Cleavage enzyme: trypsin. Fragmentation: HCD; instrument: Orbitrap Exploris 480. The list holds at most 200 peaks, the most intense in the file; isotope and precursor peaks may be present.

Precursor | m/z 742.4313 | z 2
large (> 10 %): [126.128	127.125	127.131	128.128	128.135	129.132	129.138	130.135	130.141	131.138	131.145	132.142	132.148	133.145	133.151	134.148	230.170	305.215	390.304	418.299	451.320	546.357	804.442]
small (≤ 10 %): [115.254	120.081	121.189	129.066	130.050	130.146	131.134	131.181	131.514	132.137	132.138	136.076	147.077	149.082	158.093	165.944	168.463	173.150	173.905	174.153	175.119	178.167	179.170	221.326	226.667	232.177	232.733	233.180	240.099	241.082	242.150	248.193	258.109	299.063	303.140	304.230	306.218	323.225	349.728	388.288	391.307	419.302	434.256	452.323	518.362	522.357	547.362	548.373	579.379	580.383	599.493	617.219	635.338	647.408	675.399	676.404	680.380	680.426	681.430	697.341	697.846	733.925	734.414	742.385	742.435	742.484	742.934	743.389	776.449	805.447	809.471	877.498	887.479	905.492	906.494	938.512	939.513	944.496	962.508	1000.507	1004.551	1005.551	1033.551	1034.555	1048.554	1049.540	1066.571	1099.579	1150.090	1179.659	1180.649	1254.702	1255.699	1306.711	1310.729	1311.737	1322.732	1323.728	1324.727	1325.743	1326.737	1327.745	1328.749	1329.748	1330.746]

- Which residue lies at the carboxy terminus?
  That is lysine (K).

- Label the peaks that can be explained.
  y1 = 451.320 | y2 = 522.357 | y3 = 579.379 | y4 = 680.426 | y5 = 809.471 | y6 = 938.512 | y7 = 1066.571 | b1 = 418.299 | b2 = 546.357 | b3 = 675.399 | b4 = 804.442 | b5 = 905.492 | b6 = 962.508 | b7 = 1033.551 | y7-H2O = 1048.554 | y7-NH3 = 1049.540 | b5-H2O = 887.479 | b6-H2O = 944.496 | a1 = 390.304 | a2 = 518.362 | a3 = 647.408 | a4 = 776.449 | a5 = 877.498 | a7 = 1005.551 | p-NH3++ = 733.925 | p++ = 742.435 | internal GA = 129.066 | internal QE-H2O = 240.099 | internal QE = 258.109 | cleaved tag = 305.215 | reporter = 126.128 | reporter = 127.125 | reporter = 127.131 | reporter = 128.128 | reporter = 128.135 | reporter = 129.132 | reporter = 129.138 | reporter = 130.135 | reporter = 130.141 | reporter = 130.146 | reporter = 131.134 | reporter = 131.138 | reporter = 131.145 | reporter = 132.137 | reporter = 132.138 | reporter = 132.142 | reporter = 132.148 | reporter = 133.145 | reporter = 133.151 | reporter = 134.148 | cleaved tag iso1 = 306.218 | a1 iso1 = 391.307 | b1 iso1 = 419.302 | y1 iso1 = 452.323 | b2 iso1 = 547.362 | y3 iso1 = 580.383 | b3 iso1 = 676.404 | y4 iso1 = 681.430 | p++ iso1 = 742.934 | b4 iso1 = 805.447 | b5 iso1 = 906.494 | y6 iso1 = 939.513 | b7 iso1 = 1034.555

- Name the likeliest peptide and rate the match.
  [+304.2071]-LQEETGAK[+304.2071]
Est. probability: 0.99